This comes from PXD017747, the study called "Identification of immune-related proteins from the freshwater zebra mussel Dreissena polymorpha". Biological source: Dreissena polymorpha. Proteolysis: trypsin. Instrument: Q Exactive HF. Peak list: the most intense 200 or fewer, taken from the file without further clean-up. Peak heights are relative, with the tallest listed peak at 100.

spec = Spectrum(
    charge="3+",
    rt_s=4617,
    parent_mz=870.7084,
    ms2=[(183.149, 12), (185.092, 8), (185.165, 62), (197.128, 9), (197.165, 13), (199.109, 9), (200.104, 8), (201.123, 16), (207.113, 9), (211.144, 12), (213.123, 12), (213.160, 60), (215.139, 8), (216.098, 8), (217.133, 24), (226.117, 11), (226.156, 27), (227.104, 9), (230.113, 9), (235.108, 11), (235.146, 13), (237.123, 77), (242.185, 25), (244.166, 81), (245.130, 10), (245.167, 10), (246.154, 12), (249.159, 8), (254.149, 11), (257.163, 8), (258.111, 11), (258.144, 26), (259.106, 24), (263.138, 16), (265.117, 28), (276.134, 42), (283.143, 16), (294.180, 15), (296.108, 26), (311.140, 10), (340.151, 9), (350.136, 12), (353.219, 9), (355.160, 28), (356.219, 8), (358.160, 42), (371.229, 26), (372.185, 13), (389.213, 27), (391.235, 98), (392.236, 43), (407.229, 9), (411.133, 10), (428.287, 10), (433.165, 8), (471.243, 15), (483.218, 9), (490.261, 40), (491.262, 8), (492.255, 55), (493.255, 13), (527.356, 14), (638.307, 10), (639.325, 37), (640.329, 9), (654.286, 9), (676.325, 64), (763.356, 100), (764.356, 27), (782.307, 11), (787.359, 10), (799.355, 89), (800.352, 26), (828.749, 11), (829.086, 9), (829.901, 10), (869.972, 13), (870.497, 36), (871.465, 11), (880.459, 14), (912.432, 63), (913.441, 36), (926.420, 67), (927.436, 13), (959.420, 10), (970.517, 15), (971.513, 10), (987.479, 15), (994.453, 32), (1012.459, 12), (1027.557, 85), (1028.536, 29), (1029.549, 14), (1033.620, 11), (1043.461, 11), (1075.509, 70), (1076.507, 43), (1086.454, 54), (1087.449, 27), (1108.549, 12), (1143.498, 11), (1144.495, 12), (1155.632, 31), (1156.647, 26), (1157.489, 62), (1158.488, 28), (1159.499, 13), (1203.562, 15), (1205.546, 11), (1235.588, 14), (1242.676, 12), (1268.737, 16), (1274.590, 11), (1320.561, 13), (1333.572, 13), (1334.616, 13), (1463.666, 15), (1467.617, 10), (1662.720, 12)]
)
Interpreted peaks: y3 +NQK 389.21, y4 +T 490.26, y6 +GE 676.33, y7 +S 763.36, y8 +Y 926.42, y9 +C(cam) 1086.45, y10 +A 1157.49, y11 +Y 1320.56, y12 +F 1467.62, b2 +VI 213.16, b9 1012.46, b10 +M 1143.50, y2-H2O 257.16, y2-NH3 258.14, y3-NH3 372.19, y4-NH3++ 237.12, b9-H2O 994.45, a2 185.17, internal YAD 350.14, internal C(cam)YS 411.13, y4 iso1 491.26, y7 iso1 764.36, y9 iso1 1087.45, b10 iso1 1144.50, y10 iso1 1158.49, y10 iso2 1159.50
Best hit: VIYADGEYTMFYAC(cam)YSGETNQK (confidence 0.99)
Modified residues: carbamidomethylation on C14; Bonds covered: 11 of 21; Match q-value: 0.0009; Source protein: Uncharacterized protein (DPMN_145644, A0A9D4J1D9); Position in protein: 361-382
Apparently also in the isolation window: SKVLVASLTYGSEAQYLC(cam)FPGYR, 3+, precursor 870.45. Ions: b4 428.29, y4 492.26, b5 527.36, y5 639.33, y6 799.36, y7 912.43, y9 1203.56, y10 1274.59